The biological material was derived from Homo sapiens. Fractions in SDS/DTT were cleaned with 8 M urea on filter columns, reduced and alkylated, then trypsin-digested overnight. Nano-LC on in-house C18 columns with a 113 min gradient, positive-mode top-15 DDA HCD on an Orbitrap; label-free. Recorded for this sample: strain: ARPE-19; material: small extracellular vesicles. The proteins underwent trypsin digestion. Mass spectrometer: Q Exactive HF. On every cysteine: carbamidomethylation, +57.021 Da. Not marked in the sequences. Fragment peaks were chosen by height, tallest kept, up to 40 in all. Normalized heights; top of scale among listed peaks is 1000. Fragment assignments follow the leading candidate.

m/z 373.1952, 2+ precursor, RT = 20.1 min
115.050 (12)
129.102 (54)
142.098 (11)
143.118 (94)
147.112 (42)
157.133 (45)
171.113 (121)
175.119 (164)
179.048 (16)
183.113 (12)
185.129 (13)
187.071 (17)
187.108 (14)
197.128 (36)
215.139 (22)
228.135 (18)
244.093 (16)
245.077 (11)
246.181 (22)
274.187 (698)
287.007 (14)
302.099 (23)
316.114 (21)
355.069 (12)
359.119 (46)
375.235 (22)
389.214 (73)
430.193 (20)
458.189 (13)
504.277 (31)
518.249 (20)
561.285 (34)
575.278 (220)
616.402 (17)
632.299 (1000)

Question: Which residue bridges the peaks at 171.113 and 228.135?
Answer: With a residue mass of 57.021, glycine (G) matches the gap of 57.022.

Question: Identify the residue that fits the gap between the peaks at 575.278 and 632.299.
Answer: Taking the difference yields 57.021, in agreement with glycine (G), residue mass 57.021.

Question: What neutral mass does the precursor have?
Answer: By the relation M = (m/z − 1.00728) × 2, M is 744.376 Da.

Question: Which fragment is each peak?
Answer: 115.050 [internal-GG], 143.118 [a2], 171.113 [b2], 175.119 [y1], 187.071 [internal-GE], 228.135 [b3], 244.093 [internal-GGE], 245.077 [internal-ED], 274.187 [y2], 302.099 [internal-GED], 359.119 [internal-GGED], 389.214 [y3], 575.278 [y5], 632.299 [y6]

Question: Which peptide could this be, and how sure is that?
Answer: LGGEDVR
How sure: 99%
Runners-up: none found

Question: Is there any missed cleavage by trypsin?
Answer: It has none.